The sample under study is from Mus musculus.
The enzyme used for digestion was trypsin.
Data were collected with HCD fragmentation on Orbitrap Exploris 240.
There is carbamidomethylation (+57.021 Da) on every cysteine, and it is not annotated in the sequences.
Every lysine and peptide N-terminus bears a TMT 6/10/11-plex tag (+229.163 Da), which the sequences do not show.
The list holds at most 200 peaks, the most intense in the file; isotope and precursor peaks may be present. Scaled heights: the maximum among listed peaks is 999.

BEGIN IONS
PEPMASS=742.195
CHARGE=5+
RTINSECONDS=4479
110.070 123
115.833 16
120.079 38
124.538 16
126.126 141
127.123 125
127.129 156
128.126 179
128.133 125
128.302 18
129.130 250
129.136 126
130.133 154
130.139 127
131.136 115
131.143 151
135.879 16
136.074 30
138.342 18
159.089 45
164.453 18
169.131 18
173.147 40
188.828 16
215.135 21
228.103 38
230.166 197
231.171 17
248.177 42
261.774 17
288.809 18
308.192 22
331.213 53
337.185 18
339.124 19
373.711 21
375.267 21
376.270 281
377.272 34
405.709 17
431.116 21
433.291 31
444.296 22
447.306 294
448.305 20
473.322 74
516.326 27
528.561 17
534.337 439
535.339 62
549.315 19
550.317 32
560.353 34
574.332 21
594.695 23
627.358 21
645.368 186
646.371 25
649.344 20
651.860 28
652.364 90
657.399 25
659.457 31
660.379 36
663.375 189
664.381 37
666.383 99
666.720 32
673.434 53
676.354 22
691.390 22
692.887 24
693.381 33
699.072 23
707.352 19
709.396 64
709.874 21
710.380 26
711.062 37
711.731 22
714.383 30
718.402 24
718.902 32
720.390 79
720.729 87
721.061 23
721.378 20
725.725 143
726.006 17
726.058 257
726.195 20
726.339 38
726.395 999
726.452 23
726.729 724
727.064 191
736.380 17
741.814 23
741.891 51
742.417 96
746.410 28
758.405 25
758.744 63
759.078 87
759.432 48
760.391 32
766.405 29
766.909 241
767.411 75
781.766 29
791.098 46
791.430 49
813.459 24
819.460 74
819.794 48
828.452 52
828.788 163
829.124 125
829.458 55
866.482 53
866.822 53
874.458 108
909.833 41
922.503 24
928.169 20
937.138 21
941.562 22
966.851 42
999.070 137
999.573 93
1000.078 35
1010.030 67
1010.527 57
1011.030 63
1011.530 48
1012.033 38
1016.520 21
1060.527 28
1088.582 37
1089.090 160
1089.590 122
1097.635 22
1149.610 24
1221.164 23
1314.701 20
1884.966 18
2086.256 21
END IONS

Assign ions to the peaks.
126.126 = reporter, 127.123 = reporter, 127.129 = reporter, 128.126 = reporter, 128.133 = reporter, 129.130 = reporter, 129.136 = reporter, 130.133 = reporter, 130.139 = reporter, 131.136 = reporter, 131.143 = reporter, 159.089 = W immonium, 230.166 = whole tag, 231.171 = whole tag+i, 308.192 = internal PPI, 331.213 = b1, 373.711 = y5-CH4SO²⁺, 376.270 = y1, 377.272 = y1+i, 405.709 = y5²⁺, 444.296 = b2, 447.306 = y2, 448.305 = y2+i, 516.326 = y3-H2O, 534.337 = y3, 535.339 = y3+i, 550.317 = internal PPIIE, 574.332 = internal KTD, 645.368 = y4-H2O, 646.371 = y4-H2O+i, 663.375 = y4, 664.381 = y4+i, 709.396 = b8²⁺, 725.725 = y16³⁺, 726.058 = y16³⁺+i, 726.395 = b13³⁺, 726.729 = b13³⁺+i, 727.064 = b13³⁺+2i, 746.410 = y5-CH4SO, 758.744 = b14³⁺, 759.078 = b14³⁺+i, 759.432 = b5, 766.909 = b9²⁺, 767.411 = b9²⁺+i, 791.098 = b15³⁺, 791.430 = b15³⁺+i, 828.788 = b16³⁺, 829.124 = b16³⁺+i, 829.458 = b16³⁺+2i, 866.482 = b17³⁺, 866.822 = b17³⁺+i, 874.458 = b6, 1060.527 = b7, 1089.090 = b13²⁺, 1089.590 = b13²⁺+i

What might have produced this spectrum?
#1 TILSDDWKDAKTDPPIIEGNM(+15.99)ESAK (99%)

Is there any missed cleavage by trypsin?
Uncut after K8 and K11; total 2.